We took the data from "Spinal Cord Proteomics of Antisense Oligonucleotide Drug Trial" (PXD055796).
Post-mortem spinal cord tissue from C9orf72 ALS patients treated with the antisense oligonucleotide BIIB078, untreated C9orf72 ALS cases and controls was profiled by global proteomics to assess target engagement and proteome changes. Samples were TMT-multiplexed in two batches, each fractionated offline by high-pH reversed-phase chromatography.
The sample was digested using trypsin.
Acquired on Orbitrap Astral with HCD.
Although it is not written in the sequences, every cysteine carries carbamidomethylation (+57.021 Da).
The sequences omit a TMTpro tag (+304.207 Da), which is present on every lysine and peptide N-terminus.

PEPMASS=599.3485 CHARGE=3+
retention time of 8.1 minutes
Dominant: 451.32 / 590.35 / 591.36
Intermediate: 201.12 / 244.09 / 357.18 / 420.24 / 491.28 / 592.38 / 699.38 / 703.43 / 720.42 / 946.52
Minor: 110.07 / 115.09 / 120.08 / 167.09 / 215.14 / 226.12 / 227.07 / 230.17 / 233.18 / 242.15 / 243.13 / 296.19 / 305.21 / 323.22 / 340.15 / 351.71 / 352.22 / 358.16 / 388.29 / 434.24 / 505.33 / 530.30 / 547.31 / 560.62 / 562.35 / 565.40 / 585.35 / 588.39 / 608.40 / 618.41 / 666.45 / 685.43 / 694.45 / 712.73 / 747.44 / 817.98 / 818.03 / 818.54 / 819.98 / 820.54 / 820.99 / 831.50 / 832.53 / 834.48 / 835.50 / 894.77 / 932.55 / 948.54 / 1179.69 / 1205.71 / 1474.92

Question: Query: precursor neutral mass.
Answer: M = (m/z − 1.00728) × 3 = 1795.024 Da.

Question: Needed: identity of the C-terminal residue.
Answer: Lysine, i.e. K.

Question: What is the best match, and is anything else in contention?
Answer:
1. DAVIQDLER[Deamidated]K 90%

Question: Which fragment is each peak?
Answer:
451.32	y1
608.40	y2
547.31	y6^2+
420.24	b1
491.28	b2
590.35	b3
703.43	b4
946.52	b6
296.19	y2-NH3^2+
720.42	y3-NH3
832.53	y4-H2O
948.54	y5-NH3
685.43	b4-H2O
562.35	a3
215.14	int(LE-CO)
242.15	int(IQ)
243.13	int(LE)
244.09	int(QD)
340.15	int(DLE-H2O)
357.18	int(IQD)
358.16	int(DLE)
305.21	tag ion

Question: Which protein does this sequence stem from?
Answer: Palladin (PALLD, Q8WX93), residues 902 to 911.

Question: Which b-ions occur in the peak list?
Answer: b1, b2, b3, b4 and b6.

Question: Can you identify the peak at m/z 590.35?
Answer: m/z 590.35: b3, the first 3 residues (DAV), charge 1+.

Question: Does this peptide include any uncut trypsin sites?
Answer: No.